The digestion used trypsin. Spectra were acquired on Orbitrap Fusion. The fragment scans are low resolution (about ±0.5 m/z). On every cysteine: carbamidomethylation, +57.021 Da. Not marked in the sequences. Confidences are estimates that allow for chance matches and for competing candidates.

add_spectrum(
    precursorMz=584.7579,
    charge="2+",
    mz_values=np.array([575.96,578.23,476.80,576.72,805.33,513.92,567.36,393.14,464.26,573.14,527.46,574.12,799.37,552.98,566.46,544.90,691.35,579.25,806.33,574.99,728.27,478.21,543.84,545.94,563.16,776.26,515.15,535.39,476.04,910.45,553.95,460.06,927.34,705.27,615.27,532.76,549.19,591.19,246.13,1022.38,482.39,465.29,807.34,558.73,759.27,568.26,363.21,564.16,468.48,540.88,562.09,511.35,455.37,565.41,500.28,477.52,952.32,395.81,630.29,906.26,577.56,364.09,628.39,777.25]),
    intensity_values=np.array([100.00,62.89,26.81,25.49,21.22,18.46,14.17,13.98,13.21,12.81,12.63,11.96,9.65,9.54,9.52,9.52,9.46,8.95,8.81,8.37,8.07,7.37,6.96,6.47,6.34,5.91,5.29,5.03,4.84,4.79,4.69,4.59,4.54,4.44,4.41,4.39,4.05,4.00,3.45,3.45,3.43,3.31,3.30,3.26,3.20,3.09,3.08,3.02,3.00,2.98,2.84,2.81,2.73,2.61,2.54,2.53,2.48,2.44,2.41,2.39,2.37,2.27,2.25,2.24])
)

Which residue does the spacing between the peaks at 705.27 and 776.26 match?
A gap of 70.99 fits alanine (A), residue mass 71.04.

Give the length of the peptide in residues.
Residues: 10.

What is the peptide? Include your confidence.
DTM[Oxidation]NINAM[Oxidation]AR, probability 99%

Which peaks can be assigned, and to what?
* 575.96 = precursor-H2O++
* 578.23 = y5
* 476.80 = y8++
* 805.33 = y7
* 393.14 = y3
* 464.26 = y4
* 573.14 = b5-H2O
* 527.46 = y9++
* 691.35 = y6
* 579.25 = y5 iso1
* 806.33 = y7 iso1
* 478.21 = b4
* 776.26 = b7
* 460.06 = b4-H2O
* 705.27 = b6
* 591.19 = b5
* 246.13 = y2
* 465.29 = y4 iso1
* 759.27 = b7-NH3
* 952.32 = y8
* 906.26 = b8-NH3
* 777.25 = b7 iso1

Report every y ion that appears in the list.
y2, y3, y4, y5, y6, y7, y8 and y9.

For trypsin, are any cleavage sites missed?
None present.